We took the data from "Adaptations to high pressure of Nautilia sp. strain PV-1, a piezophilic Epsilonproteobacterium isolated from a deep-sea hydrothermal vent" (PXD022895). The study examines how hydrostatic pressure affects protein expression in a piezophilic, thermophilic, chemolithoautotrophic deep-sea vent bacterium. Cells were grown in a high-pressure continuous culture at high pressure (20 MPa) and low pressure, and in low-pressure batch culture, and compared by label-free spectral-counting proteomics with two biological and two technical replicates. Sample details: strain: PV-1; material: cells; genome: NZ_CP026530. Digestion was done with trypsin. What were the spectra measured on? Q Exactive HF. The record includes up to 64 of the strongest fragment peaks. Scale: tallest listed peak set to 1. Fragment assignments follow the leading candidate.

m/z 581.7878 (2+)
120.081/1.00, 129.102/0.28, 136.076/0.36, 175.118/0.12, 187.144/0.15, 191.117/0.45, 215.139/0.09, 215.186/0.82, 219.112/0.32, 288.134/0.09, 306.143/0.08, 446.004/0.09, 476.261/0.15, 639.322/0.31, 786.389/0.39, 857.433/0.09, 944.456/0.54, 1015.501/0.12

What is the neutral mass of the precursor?
Neutral mass = 2 × (m/z − 1.00728) = 1161.561 Da.

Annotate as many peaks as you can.
175.118 is y1 +R, 476.261 is y4 +GPF, 639.322 is y5 +Y, 786.389 is y6 +F, 857.433 is y7 +A, 944.456 is y8 +S, 1015.501 is y9 +A, 219.112 is b2 +FA, 306.143 is b3 +S, 288.134 is b3-H2O, 191.117 is a2, 120.081 is F immonium, 136.076 is Y immonium

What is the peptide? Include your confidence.
- FASAFYGPFR, probability 99%

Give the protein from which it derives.
Delta-aminolevulinic acid dehydratase (hemB, B9L8M2, Nautilia profundicola), residues 194 to 203.

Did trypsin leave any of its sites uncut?
No.